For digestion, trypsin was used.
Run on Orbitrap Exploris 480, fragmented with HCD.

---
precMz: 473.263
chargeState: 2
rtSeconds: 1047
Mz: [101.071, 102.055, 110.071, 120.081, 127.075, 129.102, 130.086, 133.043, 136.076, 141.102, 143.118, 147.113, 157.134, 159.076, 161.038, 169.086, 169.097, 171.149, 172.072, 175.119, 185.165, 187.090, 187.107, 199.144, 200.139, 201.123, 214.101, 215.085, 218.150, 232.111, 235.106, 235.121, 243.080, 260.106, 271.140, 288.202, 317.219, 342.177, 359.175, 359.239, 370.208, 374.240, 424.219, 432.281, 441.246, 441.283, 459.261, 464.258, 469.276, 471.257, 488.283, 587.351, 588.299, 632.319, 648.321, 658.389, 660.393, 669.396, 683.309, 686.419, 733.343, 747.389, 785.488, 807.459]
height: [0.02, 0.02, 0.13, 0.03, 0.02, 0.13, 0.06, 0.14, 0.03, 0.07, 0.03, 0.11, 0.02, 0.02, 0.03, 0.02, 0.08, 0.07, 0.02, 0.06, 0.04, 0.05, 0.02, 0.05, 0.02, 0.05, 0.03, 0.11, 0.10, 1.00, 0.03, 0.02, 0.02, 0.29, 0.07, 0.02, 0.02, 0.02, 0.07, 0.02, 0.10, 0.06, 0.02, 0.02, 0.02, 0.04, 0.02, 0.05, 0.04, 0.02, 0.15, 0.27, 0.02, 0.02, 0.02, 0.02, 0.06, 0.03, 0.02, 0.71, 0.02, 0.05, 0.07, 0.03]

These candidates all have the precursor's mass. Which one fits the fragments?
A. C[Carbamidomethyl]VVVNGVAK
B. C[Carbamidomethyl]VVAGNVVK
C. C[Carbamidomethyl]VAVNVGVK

A, C[Carbamidomethyl]VVVNGVAK. Matching b and y ions: 10 for A, 6 for B and 4 for C.

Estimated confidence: 99%
Marked peaks:
- y1 +K, 147.113
- y2 +A, 218.150
- y3 +V, 317.219
- y4 +G, 374.240
- y5 +N, 488.283
- y6 +V, 587.351
- y7 +V, 686.419
- y8 +V, 785.488
- b2 +C[Carbamidomethyl]V, 260.106
- b3 +V, 359.175
- y1-18, 129.102
- y1-17, 130.086
- y2-18, 200.139
- y2-17, 201.123
- y5-17, 471.257
- y7-17, 669.396
- a1, 133.043
- a2, 232.111
- prec-18^2, 464.258
- internal VV-28, 171.149
- internal NG, 172.072
- internal VV, 199.144
- internal VNG, 271.140
- internal NGVA, 342.177
- internal VVNG, 370.208